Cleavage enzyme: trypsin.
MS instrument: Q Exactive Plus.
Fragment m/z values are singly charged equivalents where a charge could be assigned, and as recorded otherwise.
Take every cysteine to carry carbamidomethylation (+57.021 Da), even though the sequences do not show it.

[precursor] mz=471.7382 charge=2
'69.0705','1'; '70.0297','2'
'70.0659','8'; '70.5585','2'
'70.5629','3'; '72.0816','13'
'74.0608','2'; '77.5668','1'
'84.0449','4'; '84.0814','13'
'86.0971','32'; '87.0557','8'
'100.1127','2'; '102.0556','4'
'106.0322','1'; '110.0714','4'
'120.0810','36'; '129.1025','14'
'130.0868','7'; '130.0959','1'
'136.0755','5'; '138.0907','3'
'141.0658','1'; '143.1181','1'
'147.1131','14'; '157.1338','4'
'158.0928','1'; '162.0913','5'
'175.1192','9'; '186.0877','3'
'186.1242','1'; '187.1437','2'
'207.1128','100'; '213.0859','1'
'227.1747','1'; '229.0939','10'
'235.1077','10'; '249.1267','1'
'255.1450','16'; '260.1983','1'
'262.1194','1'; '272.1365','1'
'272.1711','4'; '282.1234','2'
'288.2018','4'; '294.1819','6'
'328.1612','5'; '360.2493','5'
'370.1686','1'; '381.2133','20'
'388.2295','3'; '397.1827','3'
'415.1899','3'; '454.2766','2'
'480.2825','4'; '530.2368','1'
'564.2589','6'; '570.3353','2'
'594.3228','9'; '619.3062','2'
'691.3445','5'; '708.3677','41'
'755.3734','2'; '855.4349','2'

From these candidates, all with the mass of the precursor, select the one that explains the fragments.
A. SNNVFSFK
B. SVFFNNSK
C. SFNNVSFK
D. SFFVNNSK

C. Matches among the b and y ions: 5 for A, 2 for B, 8 for C and 4 for D.

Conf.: firm, 99%
Matched peaks:
ion	m/z
a2	207.1128
y6	708.3677
F immonium	120.0810
y3	381.2133
y1	147.1131
y1-H2O	129.1025
V immonium	72.0816
K-NH3 immonium	84.0814
b2	235.1077
internal NN	229.0939
y5	594.3228
N immonium	87.0557
y1-NH3	130.0868
y2	294.1819
internal NNV	328.1612
y6-NH3	691.3445
y4	480.2825
y7	855.4349
internal FN	262.1194